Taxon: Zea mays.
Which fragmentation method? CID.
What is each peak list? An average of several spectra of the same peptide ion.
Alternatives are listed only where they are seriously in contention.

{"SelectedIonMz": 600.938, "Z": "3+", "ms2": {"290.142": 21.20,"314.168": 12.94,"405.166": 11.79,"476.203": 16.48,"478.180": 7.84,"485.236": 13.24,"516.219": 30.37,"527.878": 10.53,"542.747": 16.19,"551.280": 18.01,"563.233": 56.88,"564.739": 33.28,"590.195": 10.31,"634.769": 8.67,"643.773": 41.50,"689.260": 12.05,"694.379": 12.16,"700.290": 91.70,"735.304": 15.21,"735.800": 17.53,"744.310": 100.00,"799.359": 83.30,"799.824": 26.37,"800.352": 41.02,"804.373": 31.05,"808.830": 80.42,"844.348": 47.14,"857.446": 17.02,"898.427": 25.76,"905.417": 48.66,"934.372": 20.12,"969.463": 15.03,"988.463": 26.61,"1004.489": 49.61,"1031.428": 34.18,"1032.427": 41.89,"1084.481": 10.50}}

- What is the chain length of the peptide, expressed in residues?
  It has 17 residues.

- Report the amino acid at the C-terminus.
  Arginine, symbol R.

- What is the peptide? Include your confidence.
  LAESNSDDAVVHSADDR (99%)

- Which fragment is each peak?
  m/z 290.142: y2
m/z 314.168: b3
m/z 405.166: y3
m/z 476.203: y4
m/z 485.236: y9 2+
m/z 542.747: y10 2+
m/z 563.233: y5
m/z 634.769: y12-H2O 2+
m/z 643.773: y12 2+
m/z 700.290: y6
m/z 735.304: y14-H2O 2+
m/z 735.800: y14-NH3 2+
m/z 744.310: y14 2+
m/z 799.359: y7
m/z 799.824: y15-H2O 2+
m/z 800.352: y7 M+1
m/z 808.830: y15 2+
m/z 844.348: y16 2+
m/z 898.427: y8
m/z 969.463: y9
m/z 1084.481: y10

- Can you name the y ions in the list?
  y2, y3, y4, y5, y6, y7, y8, y9, y10, y12, y14, y15 and y16.

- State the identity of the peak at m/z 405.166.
  The m/z 405.166 peak is y3, meaning the last 3 residues (DDR), charge 1+.